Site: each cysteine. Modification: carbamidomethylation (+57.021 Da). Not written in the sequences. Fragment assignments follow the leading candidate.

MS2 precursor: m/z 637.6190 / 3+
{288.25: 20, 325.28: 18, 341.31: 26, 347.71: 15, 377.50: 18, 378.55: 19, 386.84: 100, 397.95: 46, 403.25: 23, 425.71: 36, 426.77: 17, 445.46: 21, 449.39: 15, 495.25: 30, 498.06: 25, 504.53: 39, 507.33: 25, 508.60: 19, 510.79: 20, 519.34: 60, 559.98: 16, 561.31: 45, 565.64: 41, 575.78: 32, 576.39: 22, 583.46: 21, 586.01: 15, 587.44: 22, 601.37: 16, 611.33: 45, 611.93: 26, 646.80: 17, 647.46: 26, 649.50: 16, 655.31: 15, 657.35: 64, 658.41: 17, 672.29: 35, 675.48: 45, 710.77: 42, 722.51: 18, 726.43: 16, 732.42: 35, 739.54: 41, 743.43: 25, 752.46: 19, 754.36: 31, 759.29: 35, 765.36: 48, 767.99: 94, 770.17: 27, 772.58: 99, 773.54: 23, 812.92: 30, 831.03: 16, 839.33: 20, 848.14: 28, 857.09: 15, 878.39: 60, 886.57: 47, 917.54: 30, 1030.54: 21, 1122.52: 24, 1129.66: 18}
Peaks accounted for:
- 288.25: y2 +LR
- 561.31: y4 +LC
- 675.48: y5 +N
- 772.58: y6 +P
- 386.84: y6++
- 886.57: y7 +N
- 519.34: y8++ +E(na)
- 575.78: y9++ +I
- 611.33: y10++ +A
- 646.80: y11++ +A
- 710.77: y12++ +Q
- 739.54: y13++ +G
- 767.99: y14++ +G
- 848.14: y15++ +C
- 732.42: b14++
- 601.37: b6-H2O
- 672.29: b7-H2O
- 504.53: b10-H2O++
- 773.54: y6 isotope
Proposed peptide: ESCGGQAAIENPNLCLR, carrying a sodium ion in place of a proton (+21.982 Da) at an undetermined site
Probability: 90%
Observed mass: 1909.835 Da

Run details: Sample source (organism): Sus scrofa domesticus. Sample details: strain: Pietrain; material: epididymal spermatozoa; health: mature fertile; fraction: gel band 15; extract: SDS extraction, SDS-PAGE in-gel tryptic digest. For digestion, trypsin was used. Instrument: LTQ Orbitrap Velos, CID. The fragment scans are low resolution (about ±0.5 m/z).